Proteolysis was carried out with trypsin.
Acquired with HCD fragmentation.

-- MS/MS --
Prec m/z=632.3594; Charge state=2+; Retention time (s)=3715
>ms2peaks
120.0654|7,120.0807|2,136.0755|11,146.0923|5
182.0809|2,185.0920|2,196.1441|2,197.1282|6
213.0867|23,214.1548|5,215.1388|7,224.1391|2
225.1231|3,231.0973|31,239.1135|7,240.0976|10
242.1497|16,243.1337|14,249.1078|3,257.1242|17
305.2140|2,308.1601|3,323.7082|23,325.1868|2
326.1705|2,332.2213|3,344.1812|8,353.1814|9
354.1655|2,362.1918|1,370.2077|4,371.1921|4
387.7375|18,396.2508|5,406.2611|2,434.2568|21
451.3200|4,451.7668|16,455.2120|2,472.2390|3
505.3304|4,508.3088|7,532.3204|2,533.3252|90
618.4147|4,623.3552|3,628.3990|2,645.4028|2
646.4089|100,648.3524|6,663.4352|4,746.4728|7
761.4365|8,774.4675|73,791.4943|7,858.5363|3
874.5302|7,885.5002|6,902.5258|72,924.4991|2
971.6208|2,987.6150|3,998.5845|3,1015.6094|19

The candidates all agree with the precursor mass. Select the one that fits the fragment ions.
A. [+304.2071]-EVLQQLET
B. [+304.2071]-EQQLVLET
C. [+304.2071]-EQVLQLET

A, namely [+304.2071]-EVLQQLET.

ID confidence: near certain
Peak annotations: 120.07 [y1+]; 249.11 [y2+]; 362.19 [y3+]; 434.26 [b1+]; 533.33 [b2+]; 646.41 [b3+]; 774.47 [b4+]; 902.53 [b5+]; 1015.61 [b6+]; 231.10 [y2-H2O+]; 344.18 [y3-H2O+]; 472.24 [y4-H2O+]; 628.40 [b3-H2O+]; 885.50 [b5-NH3+]; 998.58 [b6-NH3+]; 406.26 [a1+]; 505.33 [a2+]; 618.41 [a3+]; 746.47 [a4+]; 874.53 [a5+]; 987.62 [a6+]; 623.36 [precursor-H2O++]; 214.15 [internal LQ-CO]; 215.14 [internal LE-CO]; 225.12 [internal LE-H2O]; 242.15 [internal LQ]; 243.13 [internal LE]; 257.12 [internal QQ]; 353.18 [internal QLE-H2O]; 370.21 [internal LQQ]; 371.19 [internal QLE]; 305.21 [whole tag]